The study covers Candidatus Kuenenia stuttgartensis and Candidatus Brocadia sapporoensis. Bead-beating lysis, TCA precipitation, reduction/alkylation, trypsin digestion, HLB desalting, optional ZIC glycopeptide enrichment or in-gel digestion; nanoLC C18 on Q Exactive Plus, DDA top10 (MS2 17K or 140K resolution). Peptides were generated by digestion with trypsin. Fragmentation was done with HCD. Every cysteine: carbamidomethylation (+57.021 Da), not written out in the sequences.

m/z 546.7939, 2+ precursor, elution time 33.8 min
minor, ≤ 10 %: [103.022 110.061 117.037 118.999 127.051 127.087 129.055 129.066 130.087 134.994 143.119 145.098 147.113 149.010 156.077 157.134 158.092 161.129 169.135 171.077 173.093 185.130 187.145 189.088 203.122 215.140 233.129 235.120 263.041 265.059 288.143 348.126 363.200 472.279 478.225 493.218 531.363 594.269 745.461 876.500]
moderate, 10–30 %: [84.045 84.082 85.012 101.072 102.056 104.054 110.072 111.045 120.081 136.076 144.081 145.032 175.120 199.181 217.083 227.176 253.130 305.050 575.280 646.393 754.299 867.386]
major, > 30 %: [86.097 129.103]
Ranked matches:
1. TDMVDTLR(me)K, 70%
Observed mass: 1091.573 Da
Marked peaks:
ion	m/z
immonium K-NH3	84.082
immonium L/I	86.097
immonium M	104.054
y1-H2O	129.103
y1-NH3	130.087
y1	147.113
a2	189.088
b2	217.083
b3	348.126
y4	531.363
y5	646.393
y6	745.461
y7	876.500